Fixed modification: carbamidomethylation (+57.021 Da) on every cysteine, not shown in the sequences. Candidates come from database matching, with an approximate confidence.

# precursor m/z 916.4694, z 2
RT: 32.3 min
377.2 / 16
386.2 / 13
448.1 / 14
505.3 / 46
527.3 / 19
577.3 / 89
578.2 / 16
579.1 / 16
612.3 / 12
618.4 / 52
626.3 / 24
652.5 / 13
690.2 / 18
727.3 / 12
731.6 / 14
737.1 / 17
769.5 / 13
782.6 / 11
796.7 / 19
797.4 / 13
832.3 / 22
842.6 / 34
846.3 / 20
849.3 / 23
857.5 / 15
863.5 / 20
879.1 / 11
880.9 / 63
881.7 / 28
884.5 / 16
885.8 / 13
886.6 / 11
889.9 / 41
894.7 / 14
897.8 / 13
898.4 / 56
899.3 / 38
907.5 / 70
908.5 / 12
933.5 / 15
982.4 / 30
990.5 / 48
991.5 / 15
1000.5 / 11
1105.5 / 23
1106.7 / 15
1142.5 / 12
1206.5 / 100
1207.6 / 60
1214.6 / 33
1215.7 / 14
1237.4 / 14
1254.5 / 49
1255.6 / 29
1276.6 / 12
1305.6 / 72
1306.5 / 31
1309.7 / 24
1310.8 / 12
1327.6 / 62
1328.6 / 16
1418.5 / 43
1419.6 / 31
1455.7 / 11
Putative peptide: GQDIIVTDGTTLLGADDK
Probability: 0.99
Error: +1.7 ppm
Matched intensity: 57%
Backbone bonds with an ion: 12 of 17
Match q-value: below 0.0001
Taxon: Eubacterium limosum
Neutral mass: 1830.924 Da
Peak labels: y3 377.2; y4 448.1; y5 505.3; y6 618.4; y7 731.6; y8 832.3; y9 933.5; y10 990.5; y11 1105.5; y12 1206.5; y13 1305.6; y14 1418.5; b5 527.3; b6 626.3; b7 727.3; b8 842.6; b10 1000.5; b12 1214.6; b13 1327.6; b15 1455.7; b10-H2O 982.4; b13-H2O 1309.7; a4 386.2; prec-H2O^2+ 907.5; y10 13C 991.5; y11 13C 1106.7; y12 13C 1207.6; b12 13C 1215.7; y13 13C 1306.5; b13-H2O 13C 1310.8; b13 13C 1328.6; y14 13C 1419.6

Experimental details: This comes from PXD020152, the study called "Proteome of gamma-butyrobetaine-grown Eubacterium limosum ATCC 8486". Sample species: Eubacterium limosum. Proteome of Eubacterium limosum grown on gamma-butyrobetaine to identify enzymes for its demethylation. Four biological replicate cultures were analyzed; comparison to lactate-grown cells comes from earlier datasets. Recorded for this sample: strain: ATCC 8486; genome: CP019962.1; material: cells; treatment: gamma-butyrobetaine as growth substrate; dose: 50 mM; medium: defined anaerobic low salt medium. Proteins were cut into peptides with trypsin. What were the spectra measured on? Orbitrap Fusion. Fragments were measured at unit resolution, so match them within 0.5 m/z.